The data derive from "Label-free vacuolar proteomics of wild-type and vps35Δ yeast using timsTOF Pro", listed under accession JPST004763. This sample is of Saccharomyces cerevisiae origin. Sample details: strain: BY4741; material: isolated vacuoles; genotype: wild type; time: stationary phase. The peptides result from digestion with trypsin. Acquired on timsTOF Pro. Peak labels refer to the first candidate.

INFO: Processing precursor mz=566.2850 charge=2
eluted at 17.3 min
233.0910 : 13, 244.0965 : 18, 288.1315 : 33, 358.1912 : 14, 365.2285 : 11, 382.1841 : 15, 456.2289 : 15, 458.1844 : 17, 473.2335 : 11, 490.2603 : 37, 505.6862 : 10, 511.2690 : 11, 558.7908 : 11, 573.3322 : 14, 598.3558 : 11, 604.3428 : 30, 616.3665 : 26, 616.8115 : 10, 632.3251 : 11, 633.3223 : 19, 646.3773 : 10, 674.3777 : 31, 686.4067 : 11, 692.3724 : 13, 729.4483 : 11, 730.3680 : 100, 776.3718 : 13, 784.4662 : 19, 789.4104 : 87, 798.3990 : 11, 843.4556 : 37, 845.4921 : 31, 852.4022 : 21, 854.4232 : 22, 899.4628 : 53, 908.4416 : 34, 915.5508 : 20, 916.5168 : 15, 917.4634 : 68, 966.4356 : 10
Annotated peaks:
458.1844,b4
473.2335,y4-NH3
490.2603,y4
674.3777,y6
789.4104,y7
798.3990,b7
899.4628,y8-H2O
917.4634,y8
Proposed peptide: DVQDAIRDSL (0.99)
Chemical formula: C46H78N14O19 | Calculated mass: 1130.5568 Da | Explained intensity: 33% | Bonds covered: 5 of 9 | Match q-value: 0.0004 | Protein: Uridylate kinase (URA6, P15700) | Location: 195-204 | Neutral mass: 1130.555 Da